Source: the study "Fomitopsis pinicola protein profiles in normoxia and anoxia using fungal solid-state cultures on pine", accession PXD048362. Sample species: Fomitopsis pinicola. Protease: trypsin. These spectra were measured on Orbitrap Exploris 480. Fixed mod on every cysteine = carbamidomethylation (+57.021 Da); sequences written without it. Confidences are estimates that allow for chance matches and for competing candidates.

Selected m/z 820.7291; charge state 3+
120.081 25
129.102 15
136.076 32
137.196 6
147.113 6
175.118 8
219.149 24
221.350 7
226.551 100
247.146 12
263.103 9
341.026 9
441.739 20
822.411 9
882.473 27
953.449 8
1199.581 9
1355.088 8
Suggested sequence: FVVKDAYNFDYTDPIDHSVSK [possible, 60%]
Neutral mass: 2459.165 Da
Ions assigned: 120.081 is immonium F, 129.102 is y1-H2O, 136.076 is immonium Y, 147.113 is y1, 219.149 is a2, 247.146 is b2, 263.103 is internal-FD, 441.739 is y8^2+, 882.473 is y8, 1199.581 is b10